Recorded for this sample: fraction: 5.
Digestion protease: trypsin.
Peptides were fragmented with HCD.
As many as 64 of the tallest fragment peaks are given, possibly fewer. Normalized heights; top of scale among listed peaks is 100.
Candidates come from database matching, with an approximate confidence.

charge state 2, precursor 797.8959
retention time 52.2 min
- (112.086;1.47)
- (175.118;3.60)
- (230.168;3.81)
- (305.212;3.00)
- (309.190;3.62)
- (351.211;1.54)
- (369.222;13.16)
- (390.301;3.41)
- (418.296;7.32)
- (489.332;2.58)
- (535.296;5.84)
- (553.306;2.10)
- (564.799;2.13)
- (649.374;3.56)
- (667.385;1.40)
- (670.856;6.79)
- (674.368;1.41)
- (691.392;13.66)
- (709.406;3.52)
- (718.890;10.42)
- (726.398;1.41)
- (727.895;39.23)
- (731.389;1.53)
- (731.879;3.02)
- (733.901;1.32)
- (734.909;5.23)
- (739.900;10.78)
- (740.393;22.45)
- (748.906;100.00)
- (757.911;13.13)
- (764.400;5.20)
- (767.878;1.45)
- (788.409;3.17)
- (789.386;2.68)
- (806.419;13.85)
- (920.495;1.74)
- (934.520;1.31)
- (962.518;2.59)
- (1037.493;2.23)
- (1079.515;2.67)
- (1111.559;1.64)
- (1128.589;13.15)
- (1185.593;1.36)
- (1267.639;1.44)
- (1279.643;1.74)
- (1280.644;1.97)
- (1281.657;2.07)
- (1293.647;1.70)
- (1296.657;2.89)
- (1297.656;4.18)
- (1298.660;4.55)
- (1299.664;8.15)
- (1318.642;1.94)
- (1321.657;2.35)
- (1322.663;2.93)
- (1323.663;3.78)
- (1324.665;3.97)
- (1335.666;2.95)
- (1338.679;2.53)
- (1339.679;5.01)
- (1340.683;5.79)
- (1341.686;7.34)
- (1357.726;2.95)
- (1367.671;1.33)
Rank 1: (tmtpro)-LASDDRPS(ph)PPR (confident, 98%)
Intensity explained: 47%; Backbone bonds with an ion: 7 of 10; Order not fixed by the main ion series: S3-D4, P7-S8
Fragment matches:
- 112.086: imm(R-17)
- 175.118: y1
- 305.212: whole tag
- 351.211: y3-18
- 369.222: y3
- 390.301: a1
- 418.296: b1
- 489.332: b2
- 535.296: y5-98
- 564.799: b8-98^2
- 691.392: b4
- 748.906: prec-98^2
- 788.409: b5-18
- 806.419: b5
- 934.520: a6
- 962.518: b6
- 1079.515: y10-98
- 1128.589: b8-98